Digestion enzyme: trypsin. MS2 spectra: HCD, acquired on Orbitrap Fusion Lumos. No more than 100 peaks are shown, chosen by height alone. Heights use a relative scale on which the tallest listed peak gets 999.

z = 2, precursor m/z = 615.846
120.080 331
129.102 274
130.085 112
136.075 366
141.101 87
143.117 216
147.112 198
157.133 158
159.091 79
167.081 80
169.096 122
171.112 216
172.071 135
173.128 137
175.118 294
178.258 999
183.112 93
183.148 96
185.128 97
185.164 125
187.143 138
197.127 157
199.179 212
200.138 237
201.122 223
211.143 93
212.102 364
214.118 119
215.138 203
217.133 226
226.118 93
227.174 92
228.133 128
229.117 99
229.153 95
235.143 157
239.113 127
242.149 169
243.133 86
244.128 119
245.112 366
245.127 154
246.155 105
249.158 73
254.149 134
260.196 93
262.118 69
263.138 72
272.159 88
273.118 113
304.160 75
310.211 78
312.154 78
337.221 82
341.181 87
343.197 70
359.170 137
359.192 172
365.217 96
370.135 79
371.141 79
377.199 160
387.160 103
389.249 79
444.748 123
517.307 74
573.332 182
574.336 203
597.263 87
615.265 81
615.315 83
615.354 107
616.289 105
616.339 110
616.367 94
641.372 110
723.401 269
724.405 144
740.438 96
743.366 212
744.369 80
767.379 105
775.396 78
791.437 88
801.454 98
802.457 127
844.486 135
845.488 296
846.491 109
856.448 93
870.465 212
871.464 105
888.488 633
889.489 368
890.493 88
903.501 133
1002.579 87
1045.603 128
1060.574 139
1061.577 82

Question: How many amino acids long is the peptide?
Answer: Length: 11 residues.

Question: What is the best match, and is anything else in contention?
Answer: AVATPFLNELR (confident)

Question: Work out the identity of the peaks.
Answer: 888.49 = y7; 889.49 = y7 isotope; 120.08 = immonium F; 175.12 = y1; 143.12 = a2; 171.11 = b2; 242.15 = b3; 1060.57 = y9; 444.75 = y7++; 890.49 = y7 2nd isotope; 791.44 = y6; 1061.58 = y9 isotope; 343.20 = b4

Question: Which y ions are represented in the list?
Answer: y1, y6, y7 and y9.

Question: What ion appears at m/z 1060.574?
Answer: At m/z 1060.574: y9, corresponding to the last 9 residues (ATPFLNELR), charge 1+.